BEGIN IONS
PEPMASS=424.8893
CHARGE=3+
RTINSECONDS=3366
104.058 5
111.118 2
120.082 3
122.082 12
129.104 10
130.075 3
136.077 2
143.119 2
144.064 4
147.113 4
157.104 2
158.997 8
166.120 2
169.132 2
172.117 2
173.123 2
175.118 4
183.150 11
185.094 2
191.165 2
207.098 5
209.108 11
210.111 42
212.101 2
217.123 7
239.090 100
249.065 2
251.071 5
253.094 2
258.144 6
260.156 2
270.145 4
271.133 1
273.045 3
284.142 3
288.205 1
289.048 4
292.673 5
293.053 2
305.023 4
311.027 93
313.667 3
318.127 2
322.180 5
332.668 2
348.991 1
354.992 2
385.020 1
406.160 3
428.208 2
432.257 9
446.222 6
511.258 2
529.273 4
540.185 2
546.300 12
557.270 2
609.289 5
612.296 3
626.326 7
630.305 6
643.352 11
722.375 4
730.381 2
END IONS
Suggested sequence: KMWPSPNGSIR (99%)
Chemical formula: C56H89N17O15S
Calculated mass: 1271.6445 Da
Mass error: +1.3 ppm
Bond coverage: 7 of 10
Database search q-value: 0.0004
Protein: Isocitrate dehydrogenase [NADP] (GSPATT00005218001, A0BPK2)
Organism: Paramecium tetraurelia
Precursor neutral mass: 1271.646 Da
Ions assigned: 546.300 y(5)+, 643.352 y(6)+, 432.257 y(4)+, 626.326 y(6)-NH3+, 630.305 b(5)+, 446.222 b(3)+, 322.180 y(6)++, 175.118 y(1)+, 529.273 y(5)-NH3+, 612.296 b(5)-H2O+, 313.667 y(6)-NH3++, 428.208 b(3)-H2O+, 730.381 y(7)+, 288.205 y(2)+

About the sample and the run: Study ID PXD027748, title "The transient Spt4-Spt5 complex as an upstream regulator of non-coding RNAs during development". Sample source (organism): Paramecium tetraurelia. The sample: material: whole-cell extract; time: beginning of sexual cycle (meiosis); medium: WGP medium, then starved; extract: anti-FLAG immunoprecipitate. Enzymatic digestion was performed using trypsin. Instrument | Q Exactive.